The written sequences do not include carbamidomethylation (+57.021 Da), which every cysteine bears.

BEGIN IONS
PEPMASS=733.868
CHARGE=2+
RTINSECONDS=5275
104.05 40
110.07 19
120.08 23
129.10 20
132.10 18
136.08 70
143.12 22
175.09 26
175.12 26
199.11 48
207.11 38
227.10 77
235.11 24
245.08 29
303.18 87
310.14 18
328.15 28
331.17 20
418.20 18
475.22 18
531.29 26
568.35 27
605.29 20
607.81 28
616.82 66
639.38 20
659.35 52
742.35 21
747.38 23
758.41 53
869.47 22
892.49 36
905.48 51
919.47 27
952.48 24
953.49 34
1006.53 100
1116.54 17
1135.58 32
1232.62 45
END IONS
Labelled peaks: 120.08 -> F immonium, 136.08 -> Y immonium, 175.12 -> y1, 199.11 -> internal-PE-CO, 207.11 -> a2, 227.10 -> internal-PE, 235.11 -> b2, 303.18 -> y2, 310.14 -> internal-PET-H2O, 328.15 -> internal-PET, 418.20 -> y3, 475.22 -> internal-PETF, 531.29 -> y4, 607.81 -> y10-H2O++, 616.82 -> y10++, 659.35 -> y5, 758.41 -> y6, 905.48 -> y7, 1006.53 -> y8, 1135.58 -> y9, 1232.62 -> y10
Top hit: YAPETFVQLDQR (99%)
Calculated monoisotopic mass: 1465.7201 Da
Protein: 5-oxoprolinase (OPLAH, O14841)
Residues the ladder does not order: Y1-A2

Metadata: The biological source of the sample is Homo sapiens. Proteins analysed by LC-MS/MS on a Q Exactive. Recorded for this sample: method: Q Exactive, LC-MS/MS. These are HCD spectra.